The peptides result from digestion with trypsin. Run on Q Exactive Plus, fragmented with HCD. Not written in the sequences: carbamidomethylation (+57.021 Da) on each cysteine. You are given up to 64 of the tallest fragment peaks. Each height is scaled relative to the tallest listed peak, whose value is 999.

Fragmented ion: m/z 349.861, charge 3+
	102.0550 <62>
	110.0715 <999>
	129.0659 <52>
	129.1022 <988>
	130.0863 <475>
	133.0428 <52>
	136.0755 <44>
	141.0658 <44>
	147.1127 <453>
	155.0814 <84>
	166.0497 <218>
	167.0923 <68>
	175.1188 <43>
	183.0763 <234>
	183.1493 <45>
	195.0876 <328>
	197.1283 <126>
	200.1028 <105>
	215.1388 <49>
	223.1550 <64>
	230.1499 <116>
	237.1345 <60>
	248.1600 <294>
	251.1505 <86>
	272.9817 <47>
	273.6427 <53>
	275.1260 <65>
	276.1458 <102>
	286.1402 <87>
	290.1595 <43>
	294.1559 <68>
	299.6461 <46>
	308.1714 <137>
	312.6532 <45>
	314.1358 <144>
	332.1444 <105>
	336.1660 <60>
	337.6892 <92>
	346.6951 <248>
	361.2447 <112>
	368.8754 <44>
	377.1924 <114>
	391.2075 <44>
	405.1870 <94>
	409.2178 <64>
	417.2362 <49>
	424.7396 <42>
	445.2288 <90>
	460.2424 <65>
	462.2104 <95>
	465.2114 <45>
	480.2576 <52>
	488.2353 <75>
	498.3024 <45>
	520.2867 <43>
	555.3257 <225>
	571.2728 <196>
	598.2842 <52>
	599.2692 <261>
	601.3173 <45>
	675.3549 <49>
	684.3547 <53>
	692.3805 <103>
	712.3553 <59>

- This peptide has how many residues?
  Peptide length = 10 residues.

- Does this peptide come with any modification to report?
  No, none.

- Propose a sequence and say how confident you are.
  1. AQGVHGHLTK, probability 99%

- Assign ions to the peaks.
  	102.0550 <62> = none
	110.0715 <999> = imm H
	129.0659 <52> = none
	129.1022 <988> = y1-H2O
	130.0863 <475> = y1-NH3
	133.0428 <52> = none
	136.0755 <44> = none
	141.0658 <44> = none
	147.1127 <453> = y1
	155.0814 <84> = none
	166.0497 <218> = none
	167.0923 <68> = internal HG-CO
	175.1188 <43> = none
	183.0763 <234> = b2-NH3
	183.1493 <45> = none
	195.0876 <328> = internal HG
	197.1283 <126> = internal LT-H2O
	200.1028 <105> = b2
	215.1388 <49> = internal LT
	223.1550 <64> = internal HL-CO
	230.1499 <116> = y2-H2O
	237.1345 <60> = internal VH
	248.1600 <294> = y2
	251.1505 <86> = internal HL
	272.9817 <47> = none
	273.6427 <53> = none
	275.1260 <65> = none
	276.1458 <102> = none
	286.1402 <87> = none
	290.1595 <43> = none
	294.1559 <68> = internal GVH
	299.6461 <46> = none
	308.1714 <137> = internal GHL
	312.6532 <45> = none
	314.1358 <144> = none
	332.1444 <105> = internal HGH
	336.1660 <60> = none
	337.6892 <92> = y6-H2O++
	346.6951 <248> = y6++
	361.2447 <112> = y3
	368.8754 <44> = none
	377.1924 <114> = none
	391.2075 <44> = none
	405.1870 <94> = none
	409.2178 <64> = internal GHLT
	417.2362 <49> = none
	424.7396 <42> = y8++
	445.2288 <90> = internal HGHL
	460.2424 <65> = none
	462.2104 <95> = none
	465.2114 <45> = none
	480.2576 <52> = y9-NH3++
	488.2353 <75> = none
	498.3024 <45> = y4
	520.2867 <43> = none
	555.3257 <225> = y5
	571.2728 <196> = none
	598.2842 <52> = none
	599.2692 <261> = none
	601.3173 <45> = none
	675.3549 <49> = y6-NH3
	684.3547 <53> = none
	692.3805 <103> = y6
	712.3553 <59> = none

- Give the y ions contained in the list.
  y1, y2, y3, y4, y5, y6 and y8.